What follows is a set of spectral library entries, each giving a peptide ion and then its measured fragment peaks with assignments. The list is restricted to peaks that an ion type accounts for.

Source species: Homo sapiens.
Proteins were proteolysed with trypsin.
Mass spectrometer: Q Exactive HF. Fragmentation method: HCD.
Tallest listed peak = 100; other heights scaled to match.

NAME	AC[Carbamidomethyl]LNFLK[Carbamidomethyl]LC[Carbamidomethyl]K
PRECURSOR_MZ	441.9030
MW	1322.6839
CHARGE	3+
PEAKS
865.496,39% [y6+]
718.427,47% [y5+]
605.343,52% [y4+]
560.320,9% [internal NFLK[Carbamidomethyl]]
546.818,10% [y8++]
490.274,8% [y7++]
433.252,20% [y6++]
420.227,34% [y3+]
388.166,8% [internal C[Carbamidomethyl]LN]
375.204,12% [internal LNF]
307.141,42% [y2+]
232.075,37% [b2+]
204.080,35% [a2+]
147.113,35% [y1+]
133.043,43% [immonium C(cam)]
130.086,27% [y1-NH3+]
129.102,48% [y1-H2O+]
120.081,100% [immonium F]
Confidence: 90%